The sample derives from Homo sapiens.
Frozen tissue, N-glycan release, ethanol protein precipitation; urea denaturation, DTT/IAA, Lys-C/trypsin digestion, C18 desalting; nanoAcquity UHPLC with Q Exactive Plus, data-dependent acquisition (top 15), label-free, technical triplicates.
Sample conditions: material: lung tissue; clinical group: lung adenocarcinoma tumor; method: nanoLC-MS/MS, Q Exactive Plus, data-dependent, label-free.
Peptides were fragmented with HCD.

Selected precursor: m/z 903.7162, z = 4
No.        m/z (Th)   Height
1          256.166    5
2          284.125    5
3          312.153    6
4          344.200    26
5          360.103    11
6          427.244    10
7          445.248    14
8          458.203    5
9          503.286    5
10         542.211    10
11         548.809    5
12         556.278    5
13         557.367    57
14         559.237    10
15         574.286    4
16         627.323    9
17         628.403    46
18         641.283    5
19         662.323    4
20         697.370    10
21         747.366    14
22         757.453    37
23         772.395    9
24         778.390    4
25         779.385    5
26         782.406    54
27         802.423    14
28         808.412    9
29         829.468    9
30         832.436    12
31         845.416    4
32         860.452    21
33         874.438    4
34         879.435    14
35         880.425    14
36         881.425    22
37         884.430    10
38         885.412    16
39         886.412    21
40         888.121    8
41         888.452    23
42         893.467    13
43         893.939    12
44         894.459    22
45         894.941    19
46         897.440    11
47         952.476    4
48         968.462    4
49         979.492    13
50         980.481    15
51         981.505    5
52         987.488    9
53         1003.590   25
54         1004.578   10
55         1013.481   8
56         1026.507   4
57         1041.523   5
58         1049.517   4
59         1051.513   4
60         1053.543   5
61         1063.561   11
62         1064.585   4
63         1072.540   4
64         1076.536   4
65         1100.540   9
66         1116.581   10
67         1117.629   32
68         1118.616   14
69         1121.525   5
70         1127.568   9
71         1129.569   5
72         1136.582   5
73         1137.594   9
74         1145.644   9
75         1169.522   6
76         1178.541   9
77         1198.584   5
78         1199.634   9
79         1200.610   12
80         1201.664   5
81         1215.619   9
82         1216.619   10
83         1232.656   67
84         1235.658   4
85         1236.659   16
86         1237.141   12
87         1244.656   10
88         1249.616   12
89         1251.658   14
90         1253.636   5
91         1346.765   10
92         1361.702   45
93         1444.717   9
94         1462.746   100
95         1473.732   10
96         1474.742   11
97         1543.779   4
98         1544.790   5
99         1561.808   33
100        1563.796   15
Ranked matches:
1. [+43.0058]-SISNARISDEKRFVC[+57.0215]MLVTEDNVFEAPTIVK	high
Modifications: carbamylation on the N-terminus and carbamidomethylation on C15 | Chemical formula: C156H255N43O51S2 | Monoisotopic mass: 3610.8124 Da | Mass error: +6.5 ppm | Cleavages seen: 11 of 30 | From protein: CD166 antigen (ALCAM, Q13740) | Protein's organism: Homo sapiens
What each peak is: 557.37 y5+, 628.40 y6+, 757.45 y7+, 1003.59 y9+, 1117.63 y10+, 1232.66 y11+, 1361.70 y12+, 1462.75 y13+, 1561.81 y14+, 987.49 b9+, 952.48 b24+++, 1051.51 b27+++, 1215.62 y11-NH3+, 1544.79 y14-NH3+, 894.46 y16-H2O++, 894.94 b15-H2O++, 344.20 int. MLV, 445.25 int. MLVT, 1216.62 y11-NH3+ isotope